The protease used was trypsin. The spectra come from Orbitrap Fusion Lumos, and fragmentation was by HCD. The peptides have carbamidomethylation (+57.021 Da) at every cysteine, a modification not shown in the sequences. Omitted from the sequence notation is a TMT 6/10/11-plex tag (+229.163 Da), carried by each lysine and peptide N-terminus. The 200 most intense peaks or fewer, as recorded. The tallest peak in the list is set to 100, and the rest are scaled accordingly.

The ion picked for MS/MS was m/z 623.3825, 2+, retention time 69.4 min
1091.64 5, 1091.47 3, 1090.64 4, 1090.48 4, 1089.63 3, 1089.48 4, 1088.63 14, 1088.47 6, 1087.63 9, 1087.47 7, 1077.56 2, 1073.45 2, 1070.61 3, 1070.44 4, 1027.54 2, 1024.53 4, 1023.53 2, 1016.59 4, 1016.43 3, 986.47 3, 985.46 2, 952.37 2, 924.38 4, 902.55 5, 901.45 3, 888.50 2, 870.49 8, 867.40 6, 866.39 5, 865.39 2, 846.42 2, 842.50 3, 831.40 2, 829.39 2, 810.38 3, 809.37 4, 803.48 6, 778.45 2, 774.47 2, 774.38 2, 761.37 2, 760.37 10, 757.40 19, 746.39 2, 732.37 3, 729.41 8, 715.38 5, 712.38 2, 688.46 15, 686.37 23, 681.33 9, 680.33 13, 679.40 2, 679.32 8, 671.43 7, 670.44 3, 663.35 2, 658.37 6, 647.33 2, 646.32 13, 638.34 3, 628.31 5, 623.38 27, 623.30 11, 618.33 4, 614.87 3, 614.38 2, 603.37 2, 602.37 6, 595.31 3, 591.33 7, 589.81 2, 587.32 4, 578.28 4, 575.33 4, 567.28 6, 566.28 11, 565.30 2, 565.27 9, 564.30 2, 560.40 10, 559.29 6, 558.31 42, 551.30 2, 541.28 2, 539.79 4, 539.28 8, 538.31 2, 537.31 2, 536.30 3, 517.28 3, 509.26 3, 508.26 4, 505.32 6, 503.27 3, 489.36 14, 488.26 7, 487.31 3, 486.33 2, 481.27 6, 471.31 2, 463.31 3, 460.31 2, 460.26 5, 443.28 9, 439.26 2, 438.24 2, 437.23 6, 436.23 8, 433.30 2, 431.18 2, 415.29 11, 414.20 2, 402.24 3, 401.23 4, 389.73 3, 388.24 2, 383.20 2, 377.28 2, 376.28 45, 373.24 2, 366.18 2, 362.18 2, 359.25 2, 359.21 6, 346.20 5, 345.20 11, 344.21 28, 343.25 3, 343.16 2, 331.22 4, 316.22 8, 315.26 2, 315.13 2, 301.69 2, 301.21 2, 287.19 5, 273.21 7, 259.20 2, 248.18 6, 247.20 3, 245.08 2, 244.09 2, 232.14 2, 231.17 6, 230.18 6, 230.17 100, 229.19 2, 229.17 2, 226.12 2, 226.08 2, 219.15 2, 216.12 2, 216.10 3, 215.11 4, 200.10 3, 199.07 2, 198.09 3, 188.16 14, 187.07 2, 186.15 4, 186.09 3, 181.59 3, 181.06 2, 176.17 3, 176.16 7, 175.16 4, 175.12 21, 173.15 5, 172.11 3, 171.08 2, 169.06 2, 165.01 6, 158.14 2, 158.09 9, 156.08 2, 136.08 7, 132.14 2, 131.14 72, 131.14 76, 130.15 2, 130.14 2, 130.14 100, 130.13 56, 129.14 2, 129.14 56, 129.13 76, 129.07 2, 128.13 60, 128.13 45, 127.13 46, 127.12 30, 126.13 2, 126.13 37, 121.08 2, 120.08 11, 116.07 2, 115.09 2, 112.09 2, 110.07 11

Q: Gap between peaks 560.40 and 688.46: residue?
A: The two peaks differ by 128.06; this matches glutamine (Q), residue mass 128.06.

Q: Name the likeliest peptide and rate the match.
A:
1. NVDQAIK, probability 99%

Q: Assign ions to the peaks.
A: tag ion 230.17, reporter 130.14, reporter 129.13, reporter 131.14, reporter 131.14, reporter 128.13, reporter 130.13, reporter 129.14, reporter 127.13, reporter 128.13, y1+ 376.28, b3+ 558.31, reporter 126.13, reporter 127.12, b1+ 344.21, p++ 623.38, b4+ 686.37, b5+ 757.40, y4+ 688.46, y2+ 489.36, a2+ 415.29, y3+ 560.40, b2+ 443.28, a5+ 729.41, b6+ 870.49, a1+ 316.22, y4-NH3+ 671.43, y5+ 803.48, tag ion isotope 231.17, a4+ 658.37, y6+ 902.55, p-NH3++ 614.87, a6+ 842.50, y4-H2O+ 670.44, reporter 130.15, int DQA 315.13, reporter 130.14, reporter isotope 132.14, int VDQA 414.20, b3-NH3+ 541.28, reporter 129.14, y1+ isotope 377.28, p-H2O++ 614.38, y1-NH3+ 359.25, reporter 126.13, int VDQ 343.16
Probably mixed in: GNYDEGFGR (2+, m/z 622.30): y1+ 175.12, y2+ 232.14, b2+ 401.23, y4+ 436.23, b3+ 564.30, y5+ 565.27, b4+ 679.32, b6+ 865.39